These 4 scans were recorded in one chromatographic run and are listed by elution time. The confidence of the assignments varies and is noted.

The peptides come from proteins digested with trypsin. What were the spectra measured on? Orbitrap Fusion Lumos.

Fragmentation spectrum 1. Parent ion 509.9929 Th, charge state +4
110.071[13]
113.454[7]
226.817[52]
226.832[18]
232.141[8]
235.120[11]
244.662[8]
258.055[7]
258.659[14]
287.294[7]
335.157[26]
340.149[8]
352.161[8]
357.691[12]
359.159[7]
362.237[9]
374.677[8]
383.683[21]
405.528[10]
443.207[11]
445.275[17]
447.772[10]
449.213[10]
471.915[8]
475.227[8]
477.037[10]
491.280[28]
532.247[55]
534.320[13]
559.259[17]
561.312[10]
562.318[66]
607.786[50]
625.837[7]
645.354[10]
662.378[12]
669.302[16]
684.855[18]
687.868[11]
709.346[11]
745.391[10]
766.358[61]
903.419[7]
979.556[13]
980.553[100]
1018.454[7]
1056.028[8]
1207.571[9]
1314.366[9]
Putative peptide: [TMTpro]-GT[Formyl]AM[Oxidation]NPVDHPHGGGEGR
Assignment confidence: highly likely, 90%
Backbone bonds with an ion: 13 of 16
Assignments:
110.071[13] <immonium H>
113.454[7] <n/a>
226.817[52] <n/a>
226.832[18] <n/a>
232.141[8] <y2>
235.120[11] <internal-HP>
244.662[8] <n/a>
258.055[7] <n/a>
258.659[14] <n/a>
287.294[7] <n/a>
335.157[26] <y7²⁺>
340.149[8] <y10³⁺>
352.161[8] <internal-VDH>
357.691[12] <n/a>
359.159[7] <n/a>
362.237[9] <b1>
374.677[8] <y8-H2O²⁺>
383.683[21] <y8²⁺>
405.528[10] <y12³⁺>
443.207[11] <y9-H2O²⁺>
445.275[17] <n/a>
447.772[10] <n/a>
449.213[10] <internal-PVDH>
471.915[8] <n/a>
475.227[8] <y5>
477.037[10] <n/a>
491.280[28] <b2>
532.247[55] <y6>
534.320[13] <a3>
559.259[17] <y11²⁺>
561.312[10] <n/a>
562.318[66] <b3>
607.786[50] <y12²⁺>
625.837[7] <n/a>
645.354[10] <b4-CH4SO>
662.378[12] <n/a>
669.302[16] <y7>
684.855[18] <n/a>
687.868[11] <n/a>
709.346[11] <b4>
745.391[10] <n/a>
766.358[61] <y8>
903.419[7] <y9>
979.556[13] <n/a>
980.553[100] <n/a>
1018.454[7] <y10>
1056.028[8] <n/a>
1207.571[9] <n/a>
1314.366[9] <n/a>

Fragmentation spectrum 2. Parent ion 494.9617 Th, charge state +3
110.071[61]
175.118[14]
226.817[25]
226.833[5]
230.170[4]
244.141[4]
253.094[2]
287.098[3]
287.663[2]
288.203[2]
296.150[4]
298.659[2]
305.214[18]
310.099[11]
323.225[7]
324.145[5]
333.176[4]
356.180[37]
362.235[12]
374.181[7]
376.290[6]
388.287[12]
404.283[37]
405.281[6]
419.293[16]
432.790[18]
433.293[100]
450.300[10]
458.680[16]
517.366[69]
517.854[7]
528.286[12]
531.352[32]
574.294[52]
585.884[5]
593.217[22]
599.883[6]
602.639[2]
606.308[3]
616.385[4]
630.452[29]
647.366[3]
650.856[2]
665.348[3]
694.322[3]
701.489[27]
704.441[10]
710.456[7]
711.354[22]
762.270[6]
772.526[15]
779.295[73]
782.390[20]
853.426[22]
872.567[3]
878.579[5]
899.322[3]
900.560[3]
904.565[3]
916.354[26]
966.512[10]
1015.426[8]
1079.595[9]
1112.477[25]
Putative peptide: [TMTpro]-VIIAAHGNS[Formyl]LR
Assignment confidence: highly likely, 85%
Alternative assignments: other [less likely, 15%]
Backbone bonds with an ion: 8 of 10
Assignments:
110.071[61] <immonium H>
175.118[14] <y1>
226.817[25] <n/a>
226.833[5] <n/a>
230.170[4] <n/a>
244.141[4] <n/a>
253.094[2] <n/a>
287.098[3] <internal-GNS[Formyl]>
287.663[2] <n/a>
288.203[2] <y2>
296.150[4] <n/a>
298.659[2] <n/a>
305.214[18] <intact tag>
310.099[11] <n/a>
323.225[7] <n/a>
324.145[5] <n/a>
333.176[4] <n/a>
356.180[37] <y6²⁺>
362.235[12] <n/a>
374.181[7] <n/a>
376.290[6] <a1>
388.287[12] <n/a>
404.283[37] <b1>
405.281[6] <n/a>
419.293[16] <n/a>
432.790[18] <n/a>
433.293[100] <n/a>
450.300[10] <n/a>
458.680[16] <n/a>
517.366[69] <b2>
517.854[7] <n/a>
528.286[12] <n/a>
531.352[32] <n/a>
574.294[52] <y5>
585.884[5] <n/a>
593.217[22] <n/a>
599.883[6] <n/a>
602.639[2] <n/a>
606.308[3] <n/a>
616.385[4] <n/a>
630.452[29] <b3>
647.366[3] <n/a>
650.856[2] <n/a>
665.348[3] <n/a>
694.322[3] <y6-NH3>
701.489[27] <b4>
704.441[10] <n/a>
710.456[7] <n/a>
711.354[22] <y6>
762.270[6] <n/a>
772.526[15] <b5>
779.295[73] <n/a>
782.390[20] <y7>
853.426[22] <y8>
872.567[3] <n/a>
878.579[5] <n/a>
899.322[3] <n/a>
900.560[3] <n/a>
904.565[3] <n/a>
916.354[26] <n/a>
966.512[10] <y9>
1015.426[8] <n/a>
1079.595[9] <y10>
1112.477[25] <n/a>

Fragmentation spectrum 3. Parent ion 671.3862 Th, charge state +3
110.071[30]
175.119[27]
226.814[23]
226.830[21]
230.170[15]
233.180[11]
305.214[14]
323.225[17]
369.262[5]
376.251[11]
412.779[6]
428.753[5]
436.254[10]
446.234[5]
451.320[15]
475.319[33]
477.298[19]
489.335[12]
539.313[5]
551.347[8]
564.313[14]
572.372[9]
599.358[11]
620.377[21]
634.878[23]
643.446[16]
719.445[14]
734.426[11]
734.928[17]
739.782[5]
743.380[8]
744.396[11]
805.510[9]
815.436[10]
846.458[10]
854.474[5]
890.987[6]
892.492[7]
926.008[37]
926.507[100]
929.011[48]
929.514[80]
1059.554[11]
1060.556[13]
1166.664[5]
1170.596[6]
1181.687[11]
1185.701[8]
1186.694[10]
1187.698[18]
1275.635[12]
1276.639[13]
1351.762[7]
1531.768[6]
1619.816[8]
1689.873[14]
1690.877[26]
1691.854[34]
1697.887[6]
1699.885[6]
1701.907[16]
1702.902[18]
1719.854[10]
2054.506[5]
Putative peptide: [TMTpro]-K[TMTpro]ST[Formyl]PFAAQVAAER
Assignment confidence: more likely than not, 80%
Alternative assignments: [TMTpro]-K[TMTpro]S[Formyl]TPFAAQVAAER [less likely, 10%]
Assignments (top candidate):
110.071[30] <n/a>
175.119[27] <y1>
226.814[23] <n/a>
226.830[21] <n/a>
230.170[15] <n/a>
233.180[11] <n/a>
305.214[14] <intact tag>
323.225[17] <n/a>
369.262[5] <b1²⁺>
376.251[11] <n/a>
412.779[6] <b2²⁺>
428.753[5] <n/a>
436.254[10] <n/a>
446.234[5] <y4>
451.320[15] <n/a>
475.319[33] <n/a>
477.298[19] <b3²⁺>
489.335[12] <n/a>
539.313[5] <n/a>
551.347[8] <n/a>
564.313[14] <n/a>
572.372[9] <n/a>
599.358[11] <b5²⁺>
620.377[21] <n/a>
634.878[23] <b6²⁺>
643.446[16] <n/a>
719.445[14] <n/a>
734.426[11] <b8²⁺>
734.928[17] <b8²⁺ 13C>
739.782[5] <n/a>
743.380[8] <n/a>
744.396[11] <y7>
805.510[9] <n/a>
815.436[10] <y8>
846.458[10] <n/a>
854.474[5] <n/a>
890.987[6] <n/a>
892.492[7] <n/a>
926.008[37] <n/a>
926.507[100] <n/a>
929.011[48] <n/a>
929.514[80] <n/a>
1059.554[11] <y10>
1060.556[13] <y10 13C>
1166.664[5] <n/a>
1170.596[6] <y11-H2O>
1181.687[11] <n/a>
1185.701[8] <n/a>
1186.694[10] <n/a>
1187.698[18] <n/a>
1275.635[12] <y12>
1276.639[13] <y12 13C>
1351.762[7] <n/a>
1531.768[6] <n/a>
1619.816[8] <n/a>
1689.873[14] <n/a>
1690.877[26] <n/a>
1691.854[34] <n/a>
1697.887[6] <n/a>
1699.885[6] <n/a>
1701.907[16] <n/a>
1702.902[18] <n/a>
1719.854[10] <n/a>
2054.506[5] <n/a>

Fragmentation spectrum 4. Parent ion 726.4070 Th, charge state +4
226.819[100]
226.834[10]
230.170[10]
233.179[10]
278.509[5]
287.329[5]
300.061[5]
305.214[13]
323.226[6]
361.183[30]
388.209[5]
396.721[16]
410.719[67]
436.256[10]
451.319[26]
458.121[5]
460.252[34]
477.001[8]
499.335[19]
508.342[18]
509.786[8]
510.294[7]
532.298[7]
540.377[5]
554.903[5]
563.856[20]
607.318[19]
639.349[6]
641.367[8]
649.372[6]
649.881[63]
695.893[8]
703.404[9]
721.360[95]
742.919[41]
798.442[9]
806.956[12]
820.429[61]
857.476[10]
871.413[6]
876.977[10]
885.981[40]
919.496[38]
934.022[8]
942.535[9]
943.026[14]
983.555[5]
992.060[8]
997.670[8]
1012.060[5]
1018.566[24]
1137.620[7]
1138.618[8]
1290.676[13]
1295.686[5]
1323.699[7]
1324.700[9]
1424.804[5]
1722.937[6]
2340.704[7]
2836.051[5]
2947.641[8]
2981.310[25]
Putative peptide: [TMTpro]-MGNNVVVLGTQWGDEGK[TMTpro]GK[TMTpro] with an M+1 precursor
Assignment confidence: almost certain, 99%
Backbone bonds with an ion: 15 of 18
Assignments:
226.819[100] <n/a>
226.834[10] <n/a>
230.170[10] <n/a>
233.179[10] <n/a>
278.509[5] <n/a>
287.329[5] <n/a>
300.061[5] <n/a>
305.214[13] <intact tag>
323.226[6] <n/a>
361.183[30] <n/a>
388.209[5] <n/a>
396.721[16] <n/a>
410.719[67] <n/a>
436.256[10] <b1>
451.319[26] <y1>
458.121[5] <n/a>
460.252[34] <n/a>
477.001[8] <n/a>
499.335[19] <y4²⁺>
508.342[18] <y2>
509.786[8] <n/a>
510.294[7] <n/a>
532.298[7] <n/a>
540.377[5] <n/a>
554.903[5] <n/a>
563.856[20] <y5²⁺>
607.318[19] <b3>
639.349[6] <n/a>
641.367[8] <y7-NH3²⁺>
649.372[6] <n/a>
649.881[63] <y7²⁺>
695.893[8] <n/a>
703.404[9] <n/a>
721.360[95] <b4>
742.919[41] <y8²⁺>
798.442[9] <y9-NH3²⁺>
806.956[12] <y9²⁺>
820.429[61] <b5>
857.476[10] <y10²⁺>
871.413[6] <n/a>
876.977[10] <y11-H2O²⁺>
885.981[40] <y11²⁺>
919.496[38] <b6>
934.022[8] <n/a>
942.535[9] <n/a>
943.026[14] <n/a>
983.555[5] <y13-NH3²⁺>
992.060[8] <y13²⁺>
997.670[8] <y4>
1012.060[5] <n/a>
1018.566[24] <b7>
1137.620[7] <n/a>
1138.618[8] <n/a>
1290.676[13] <n/a>
1295.686[5] <n/a>
1323.699[7] <n/a>
1324.700[9] <n/a>
1424.804[5] <n/a>
1722.937[6] <n/a>
2340.704[7] <n/a>
2836.051[5] <n/a>
2947.641[8] <n/a>
2981.310[25] <n/a>